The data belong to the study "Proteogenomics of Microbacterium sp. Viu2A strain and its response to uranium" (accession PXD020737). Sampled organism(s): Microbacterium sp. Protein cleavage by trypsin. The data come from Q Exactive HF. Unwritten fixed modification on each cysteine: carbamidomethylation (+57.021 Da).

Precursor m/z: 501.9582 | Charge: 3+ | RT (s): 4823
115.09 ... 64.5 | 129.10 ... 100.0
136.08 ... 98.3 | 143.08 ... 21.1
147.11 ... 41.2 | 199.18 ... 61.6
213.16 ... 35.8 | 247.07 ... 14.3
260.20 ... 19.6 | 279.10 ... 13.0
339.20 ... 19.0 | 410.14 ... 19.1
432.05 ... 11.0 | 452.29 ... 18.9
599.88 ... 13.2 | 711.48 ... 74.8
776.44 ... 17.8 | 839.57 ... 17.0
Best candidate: AAYDMIKPAVAIIK
Probability: 90%
Competing matches: none in contention
Mass error: -0.2 ppm | Bond coverage: 5 of 13 | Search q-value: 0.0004 | Protein match: Bifunctional phosphoribosylaminoimidazolecarboxamide formyltransferase/IMP cyclohydrolase (purH, A0ACD4B8Z2) | Position in protein: 276-289 | Measured neutral mass: 1502.853 Da
Matched peaks:
115.09  a2
129.10  y1-H2O
136.08  imm. Y
143.08  b2
147.11  y1
247.07  internal DM
260.20  y2
279.10  internal YD
339.20  internal PAVA
410.14  internal YDM
452.29  internal PAVAI
711.48  y7
839.57  y8